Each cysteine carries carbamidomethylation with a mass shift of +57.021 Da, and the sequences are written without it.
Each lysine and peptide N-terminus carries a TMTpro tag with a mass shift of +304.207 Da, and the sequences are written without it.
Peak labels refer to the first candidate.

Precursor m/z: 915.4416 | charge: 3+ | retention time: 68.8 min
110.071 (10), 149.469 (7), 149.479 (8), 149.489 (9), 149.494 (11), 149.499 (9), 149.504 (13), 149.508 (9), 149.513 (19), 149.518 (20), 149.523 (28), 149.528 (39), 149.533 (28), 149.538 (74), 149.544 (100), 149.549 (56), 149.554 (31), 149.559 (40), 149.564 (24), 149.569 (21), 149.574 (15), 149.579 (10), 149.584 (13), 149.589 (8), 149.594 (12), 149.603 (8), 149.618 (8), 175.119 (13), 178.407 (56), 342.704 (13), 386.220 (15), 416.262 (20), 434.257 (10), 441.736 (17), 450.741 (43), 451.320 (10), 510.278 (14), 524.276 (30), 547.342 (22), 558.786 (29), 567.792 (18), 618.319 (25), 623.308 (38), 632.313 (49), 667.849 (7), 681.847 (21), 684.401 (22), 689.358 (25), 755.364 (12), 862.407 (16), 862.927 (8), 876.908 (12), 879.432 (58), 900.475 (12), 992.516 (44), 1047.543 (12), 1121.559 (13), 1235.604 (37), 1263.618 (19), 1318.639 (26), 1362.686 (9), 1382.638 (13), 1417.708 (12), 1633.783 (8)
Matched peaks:
- y(7), 879.43
- b(8)^2, 632.31
- y(8), 992.52
- b(5)^2, 450.74
- b(8)-H2O^2, 623.31
- y(10), 1235.60
- b(6)^2, 524.28
- b(7)-H2O^2, 558.79
- y(11)-CH4SO, 1318.64
- y(6), 689.36
- y(5), 618.32
- b(2), 547.34
- b(3), 684.40
- b(9)^2, 681.85
- y(3), 416.26
- b(8), 1263.62
- b(7)^2, 567.79
- b(5)-H2O^2, 441.74
- y(7)-NH3, 862.41
- b(4)^2, 386.22
- y(1), 175.12
- y(9), 1121.56
- b(3)^2, 342.70
- y(11), 1382.64
- b(6), 1047.54
- b(12)^2, 876.91
- b(10)^2, 755.36
- b(5), 900.48
- y(12)-CH4SO, 1417.71
- b(1), 434.26
- imm H, 110.07
- b(9), 1362.69
- y(14)-CH4SO, 1633.78
Proposed peptides:
1. ELHSEFSEVM(+15.99)NEIW(+3.99)ASDQIR [0.90]
PTMs: oxidation on M10 and oxidation to kynurenine on W14
Chemical formula: C112[13C]7H183N29[15N]2O41S
Precursor error: -2.0 ppm
Intensity explained: 50%
Bonds covered: 17 of 19
Source protein: Trifunctional enzyme subunit alpha, mitochondrial (HADHA, P40939)
Location: 67-86
Protein's organism: Homo sapiens
Observed mass: 2743.303 Da

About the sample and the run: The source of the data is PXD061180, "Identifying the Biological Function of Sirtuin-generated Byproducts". Species of origin: Homo sapiens. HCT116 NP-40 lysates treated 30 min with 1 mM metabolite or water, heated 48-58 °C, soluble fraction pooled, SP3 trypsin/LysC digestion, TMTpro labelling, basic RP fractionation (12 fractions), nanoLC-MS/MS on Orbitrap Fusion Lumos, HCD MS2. Sample conditions: strain: HCT116; material: cell lysate; extract: soluble fraction after 48-58 °C heat gradient; multiplexed treatments: water control, O-acetyl-ADP-ribose, ADP-ribose, nicotinamide, NAD, AMP (1 mM each). Proteins were cut into peptides with trypsin. Spectra were recorded on Orbitrap Fusion Lumos using HCD fragmentation.